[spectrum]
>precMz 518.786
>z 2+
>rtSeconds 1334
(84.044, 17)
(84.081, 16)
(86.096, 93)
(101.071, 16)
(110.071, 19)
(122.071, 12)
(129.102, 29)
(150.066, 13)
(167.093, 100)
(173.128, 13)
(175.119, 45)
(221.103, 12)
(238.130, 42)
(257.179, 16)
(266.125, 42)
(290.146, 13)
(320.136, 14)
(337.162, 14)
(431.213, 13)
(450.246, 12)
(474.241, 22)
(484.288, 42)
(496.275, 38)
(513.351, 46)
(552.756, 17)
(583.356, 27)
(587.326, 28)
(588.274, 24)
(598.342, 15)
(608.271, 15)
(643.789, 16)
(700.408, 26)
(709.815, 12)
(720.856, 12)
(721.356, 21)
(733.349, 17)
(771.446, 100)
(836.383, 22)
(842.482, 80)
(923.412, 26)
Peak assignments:
y1 +R 175.119
y5 474.241
y6 +L 587.326
y7 +L 700.408
y8 +A 771.446
y9 +A 842.482
b2 +H(+57.02)A 266.125
b3 +A 337.162
b4 +L 450.246
a1 167.093
a2 238.130
imm. Q-NH3 84.044
imm. L/I 86.096
imm. Q 101.071
imm. H 110.071
Match: H(+57.02)AALLGGGQR (favoured) / (+57.02)-HAALLGGGQR (outside chance)
The peaks do not settle the modification site.
Protein's organism: Mus musculus

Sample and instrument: Sample from Mus musculus. Proteins were proteolysed with trypsin. Acquisition details: instrument Orbitrap Eclipse, fragmentation HCD.